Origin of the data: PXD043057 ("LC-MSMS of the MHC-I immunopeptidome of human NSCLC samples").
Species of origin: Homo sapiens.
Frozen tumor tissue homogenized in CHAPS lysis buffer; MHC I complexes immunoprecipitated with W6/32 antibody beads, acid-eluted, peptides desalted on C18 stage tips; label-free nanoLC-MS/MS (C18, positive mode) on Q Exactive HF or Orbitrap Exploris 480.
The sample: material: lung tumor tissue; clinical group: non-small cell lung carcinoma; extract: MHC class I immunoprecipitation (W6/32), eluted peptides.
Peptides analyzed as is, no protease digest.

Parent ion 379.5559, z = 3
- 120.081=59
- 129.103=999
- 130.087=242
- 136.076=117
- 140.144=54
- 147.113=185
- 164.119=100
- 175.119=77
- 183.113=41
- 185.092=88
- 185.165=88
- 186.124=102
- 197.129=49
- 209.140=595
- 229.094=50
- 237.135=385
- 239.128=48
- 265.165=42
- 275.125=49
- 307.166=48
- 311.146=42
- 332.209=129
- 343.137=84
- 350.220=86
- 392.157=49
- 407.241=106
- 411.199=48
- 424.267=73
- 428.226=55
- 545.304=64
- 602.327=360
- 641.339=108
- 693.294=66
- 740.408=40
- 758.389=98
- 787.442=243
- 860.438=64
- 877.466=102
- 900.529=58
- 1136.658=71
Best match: HVIGKGGNNIK
Match confidence: 99%
PTMs: none | Molecular formula: C49H85N17O14 | Calculated monoisotopic mass: 1135.6462 Da | Precursor mass error: -0.3 ppm | Bond coverage: 7 of 10 | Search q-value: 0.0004 | Protein match: Protein bicaudal C homolog 1 (BICC1, Q9H694) | Residues: 146-156 | Protein's organism: Homo sapiens | Residues the ladder does not order: H1-V2, G7-N9
Explained peaks: {"147.11": "y1", "545.30": "y5", "602.33": "y6", "787.44": "y8", "900.53": "y9", "237.14": "b2", "350.22": "b3", "407.24": "b4", "877.47": "b9", "129.10": "y1-H2O", "130.09": "y1-NH3", "332.21": "b3-H2O", "860.44": "b9-NH3", "209.14": "a2", "1136.66": "precursor", "186.12": "int(GK)", "229.09": "int(NN)", "343.14": "int(GGNN)"}